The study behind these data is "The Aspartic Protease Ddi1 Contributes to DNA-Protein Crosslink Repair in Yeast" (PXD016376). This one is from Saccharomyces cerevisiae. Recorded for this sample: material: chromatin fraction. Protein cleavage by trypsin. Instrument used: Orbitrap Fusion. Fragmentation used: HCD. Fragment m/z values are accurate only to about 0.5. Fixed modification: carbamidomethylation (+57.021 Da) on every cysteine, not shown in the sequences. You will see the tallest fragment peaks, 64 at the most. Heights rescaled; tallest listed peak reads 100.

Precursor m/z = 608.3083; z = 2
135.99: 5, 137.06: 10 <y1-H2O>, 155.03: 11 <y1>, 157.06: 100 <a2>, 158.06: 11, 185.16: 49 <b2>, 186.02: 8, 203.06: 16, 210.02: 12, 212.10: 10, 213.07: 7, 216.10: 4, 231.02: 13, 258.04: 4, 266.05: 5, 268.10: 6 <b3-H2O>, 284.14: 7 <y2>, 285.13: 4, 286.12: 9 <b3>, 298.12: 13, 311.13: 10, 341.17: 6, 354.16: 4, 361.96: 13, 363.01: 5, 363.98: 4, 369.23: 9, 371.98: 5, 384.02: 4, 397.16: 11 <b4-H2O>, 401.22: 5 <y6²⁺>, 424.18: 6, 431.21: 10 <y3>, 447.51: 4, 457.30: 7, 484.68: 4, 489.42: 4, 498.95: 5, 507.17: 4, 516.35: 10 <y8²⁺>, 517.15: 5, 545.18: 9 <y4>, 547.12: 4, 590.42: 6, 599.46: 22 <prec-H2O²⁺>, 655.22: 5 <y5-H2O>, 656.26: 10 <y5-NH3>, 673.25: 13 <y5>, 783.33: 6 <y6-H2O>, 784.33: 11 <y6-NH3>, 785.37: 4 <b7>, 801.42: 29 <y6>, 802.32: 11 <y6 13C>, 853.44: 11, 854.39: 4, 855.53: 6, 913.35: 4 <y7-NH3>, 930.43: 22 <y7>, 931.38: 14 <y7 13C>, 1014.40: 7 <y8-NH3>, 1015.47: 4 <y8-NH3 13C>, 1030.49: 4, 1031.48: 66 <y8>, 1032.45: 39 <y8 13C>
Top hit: AITEQQNFEK[+8.0142]
Certainty: secure
Other possibilities: n/a
Modifications: a heavy SILAC label on K10
Elemental formula: C46[13C]6H82N12[15N]2O19
Precursor error: -0.2 ppm
Intensity explained: 67%
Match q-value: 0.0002
Protein match: Chromatin structure-remodeling complex subunit RSC7 (NPL6, P32832)